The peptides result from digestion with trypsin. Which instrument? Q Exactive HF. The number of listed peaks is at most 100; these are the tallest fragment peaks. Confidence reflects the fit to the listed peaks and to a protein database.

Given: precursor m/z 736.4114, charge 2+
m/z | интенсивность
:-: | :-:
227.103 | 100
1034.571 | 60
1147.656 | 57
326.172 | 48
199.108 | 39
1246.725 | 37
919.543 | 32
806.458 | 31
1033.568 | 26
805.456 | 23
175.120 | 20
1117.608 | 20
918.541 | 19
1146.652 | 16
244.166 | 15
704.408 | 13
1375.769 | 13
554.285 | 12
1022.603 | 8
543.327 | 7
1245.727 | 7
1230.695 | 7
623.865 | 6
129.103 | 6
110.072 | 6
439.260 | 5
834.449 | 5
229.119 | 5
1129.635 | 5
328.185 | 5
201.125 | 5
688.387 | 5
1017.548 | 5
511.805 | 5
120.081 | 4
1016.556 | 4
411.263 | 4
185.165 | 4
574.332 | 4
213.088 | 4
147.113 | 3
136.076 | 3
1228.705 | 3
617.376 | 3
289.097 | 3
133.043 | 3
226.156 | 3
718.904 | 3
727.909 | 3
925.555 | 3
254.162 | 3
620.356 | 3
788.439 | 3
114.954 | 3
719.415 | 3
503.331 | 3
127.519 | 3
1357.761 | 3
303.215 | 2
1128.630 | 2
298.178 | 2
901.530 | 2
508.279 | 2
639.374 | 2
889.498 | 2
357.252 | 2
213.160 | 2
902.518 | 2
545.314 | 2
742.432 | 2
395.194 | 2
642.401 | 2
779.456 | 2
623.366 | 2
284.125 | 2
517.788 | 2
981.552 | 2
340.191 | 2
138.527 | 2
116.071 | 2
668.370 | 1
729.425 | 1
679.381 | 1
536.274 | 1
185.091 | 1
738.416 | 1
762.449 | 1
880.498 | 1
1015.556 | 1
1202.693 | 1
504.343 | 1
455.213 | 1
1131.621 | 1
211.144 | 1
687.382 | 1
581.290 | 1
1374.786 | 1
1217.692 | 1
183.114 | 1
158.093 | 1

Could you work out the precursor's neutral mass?
1470.808 Da, i.e. (m/z − 1.00728) × 2.

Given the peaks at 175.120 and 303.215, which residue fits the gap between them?
The interval measures 128.095 and matches lysine (K), residue mass 128.095.

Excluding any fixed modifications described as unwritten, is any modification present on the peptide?
None to report.

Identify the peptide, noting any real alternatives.
PEVLDLTSNSLKR
Confidence: firm
Other possibilities: nothing close

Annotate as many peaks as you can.
158.093 = y1-NH3, 175.120 = y1, 183.114 = internal-SL-H2O, 185.165 = internal-VL-CO, 199.108 = a2, 201.125 = internal-SL, 213.160 = internal-VL, 227.103 = b2, 229.119 = internal-EV, 298.178 = a3, 303.215 = y2, 326.172 = b3, 411.263 = a4, 439.260 = b4, 503.331 = y4, 508.279 = y9-H2O²⁺, 536.274 = b5-H2O, 554.285 = b5, 617.376 = y5, 623.366 = y11²⁺, 687.382 = y6-NH3, 704.408 = y6, 805.456 = y7, 918.541 = y8, 1015.556 = y9-H2O, 1033.568 = y9, 1129.635 = y10-NH3, 1146.652 = y10, 1228.705 = y11-NH3, 1245.727 = y11